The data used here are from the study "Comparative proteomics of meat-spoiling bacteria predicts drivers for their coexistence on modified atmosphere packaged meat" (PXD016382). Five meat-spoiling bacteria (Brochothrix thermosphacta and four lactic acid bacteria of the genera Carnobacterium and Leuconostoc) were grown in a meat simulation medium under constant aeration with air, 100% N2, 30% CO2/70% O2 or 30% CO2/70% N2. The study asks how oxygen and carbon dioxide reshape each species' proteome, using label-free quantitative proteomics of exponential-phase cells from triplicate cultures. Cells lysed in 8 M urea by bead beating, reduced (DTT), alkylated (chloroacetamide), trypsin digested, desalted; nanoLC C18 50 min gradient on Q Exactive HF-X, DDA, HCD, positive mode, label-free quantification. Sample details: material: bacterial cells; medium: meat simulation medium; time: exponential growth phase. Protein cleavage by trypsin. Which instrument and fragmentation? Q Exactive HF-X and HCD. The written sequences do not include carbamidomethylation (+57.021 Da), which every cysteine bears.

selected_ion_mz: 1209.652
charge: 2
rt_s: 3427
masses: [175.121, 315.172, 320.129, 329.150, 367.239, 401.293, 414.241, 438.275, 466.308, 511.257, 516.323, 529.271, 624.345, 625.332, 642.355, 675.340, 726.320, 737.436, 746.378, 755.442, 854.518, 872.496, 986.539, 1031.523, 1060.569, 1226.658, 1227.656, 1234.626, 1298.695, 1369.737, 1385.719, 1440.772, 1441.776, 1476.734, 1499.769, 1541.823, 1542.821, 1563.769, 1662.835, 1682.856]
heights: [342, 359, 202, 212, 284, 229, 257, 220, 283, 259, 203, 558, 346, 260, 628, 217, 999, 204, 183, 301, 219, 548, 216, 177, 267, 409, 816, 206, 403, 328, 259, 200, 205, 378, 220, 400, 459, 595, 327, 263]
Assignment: SLNVDIIVSGGQTM[+15.9949]NPSTADLLR as its M+1 isotope 90%
Formula: C101H173N29O37S
Matched intensity: 54%
Measured neutral mass: 2417.289 Da (M+1 peak)
Marked peaks: 175.12: y1, 315.17: b3, 329.15: int. NVD, 401.29: y3, 414.24: b4, 511.26: b5-H2O, 516.32: y4, 529.27: b5, 624.35: b6-H2O, 625.33: b6-NH3, 642.36: b6, 737.44: b7-H2O, 755.44: b7, 854.52: b8, 872.50: y8, 986.54: y9, 1234.63: y11, 1298.70: y12-CH4SO, 1476.73: y14, 1499.77: y15-CH4SO, 1563.77: y15, 1662.84: y16
Probably mixed in: AIEEEFGVTAAAPVAAAAAGAAAEEK (2+), giving 675.34: y7, 746.38: y8, 1226.66: y14, 1385.72: b14